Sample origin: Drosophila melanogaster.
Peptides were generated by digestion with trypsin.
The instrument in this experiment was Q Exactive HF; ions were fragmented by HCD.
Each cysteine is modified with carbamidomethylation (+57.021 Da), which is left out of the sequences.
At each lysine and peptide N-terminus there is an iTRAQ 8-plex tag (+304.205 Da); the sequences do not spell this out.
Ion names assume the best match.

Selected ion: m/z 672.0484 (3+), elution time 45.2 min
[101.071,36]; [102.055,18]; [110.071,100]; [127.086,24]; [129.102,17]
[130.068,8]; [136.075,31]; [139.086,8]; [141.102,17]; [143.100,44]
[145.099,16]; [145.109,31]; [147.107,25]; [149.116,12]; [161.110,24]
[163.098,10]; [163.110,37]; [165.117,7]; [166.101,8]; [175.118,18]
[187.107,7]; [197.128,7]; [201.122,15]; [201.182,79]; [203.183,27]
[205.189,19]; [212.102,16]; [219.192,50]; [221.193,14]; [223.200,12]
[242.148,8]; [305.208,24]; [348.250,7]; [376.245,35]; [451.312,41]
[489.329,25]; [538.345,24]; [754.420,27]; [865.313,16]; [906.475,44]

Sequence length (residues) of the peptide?
Number of residues: 13.

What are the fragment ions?
101.071 (imm Q) | 102.055 (imm E) | 305.208 (whole tag) | 348.250 (a1) | 376.245 (b1) | 451.312 (y1) | 489.329 (b2) | 538.345 (y2) | 754.420 (y4) | 906.475 (b6)

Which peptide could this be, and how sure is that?
1. ALSTNDLQLSESK | near certain, 99%

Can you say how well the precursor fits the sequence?
m/z (calc) = 672.0474; error = +1.5 ppm.

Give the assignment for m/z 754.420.
The ion at m/z 754.420 is y4, corresponding to the last 4 residues (SESK), charge 1+.